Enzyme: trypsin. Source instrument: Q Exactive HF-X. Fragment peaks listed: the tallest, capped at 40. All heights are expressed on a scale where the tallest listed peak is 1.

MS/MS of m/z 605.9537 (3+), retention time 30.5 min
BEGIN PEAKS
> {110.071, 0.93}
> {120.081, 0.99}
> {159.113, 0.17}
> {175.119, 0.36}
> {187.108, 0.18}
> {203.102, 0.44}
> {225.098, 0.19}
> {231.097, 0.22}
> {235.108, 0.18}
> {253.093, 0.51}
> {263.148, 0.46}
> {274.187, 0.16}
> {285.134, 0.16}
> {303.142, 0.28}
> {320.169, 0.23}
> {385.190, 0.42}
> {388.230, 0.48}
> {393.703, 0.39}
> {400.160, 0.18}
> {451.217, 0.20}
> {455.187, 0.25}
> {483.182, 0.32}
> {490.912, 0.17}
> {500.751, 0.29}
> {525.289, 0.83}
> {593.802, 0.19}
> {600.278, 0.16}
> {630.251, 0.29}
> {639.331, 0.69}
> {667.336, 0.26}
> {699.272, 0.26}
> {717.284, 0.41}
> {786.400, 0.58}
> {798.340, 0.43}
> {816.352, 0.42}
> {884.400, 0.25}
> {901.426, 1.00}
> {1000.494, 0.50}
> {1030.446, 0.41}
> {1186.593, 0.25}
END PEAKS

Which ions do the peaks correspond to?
{"H immonium": 110.071, "F immonium": 120.081, "int(SV-CO)": 159.113, "y1": 175.119, "int(SV)": 187.108, "a2": 203.102, "int(DH-CO)": 225.098, "b2": 231.097, "int(FS)": 235.108, "int(DH)": 253.093, "y4++": 263.148, "y2": 274.187, "int(HF)": 285.134, "y5++": 320.169, "y6-NH3++": 385.190, "y3": 388.230, "y6++": 393.703, "int(DHF)": 400.160, "y7++": 451.217, "a4": 455.187, "b4": 483.182, "y12+++": 490.912, "y8++": 500.751, "y4": 525.289, "y10++": 593.802, "precursor-NH3+++": 600.278, "b5": 630.251, "y5": 639.331, "y11++": 667.336, "b6-H2O": 699.272, "b6": 717.284, "y6": 786.400, "b7-H2O": 798.340, "b7": 816.352, "y7-NH3": 884.400, "y7": 901.426, "y8": 1000.494, "b9": 1030.446, "y10": 1186.593}

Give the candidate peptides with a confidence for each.
TEDHFSVVDFNHNVR [0.99]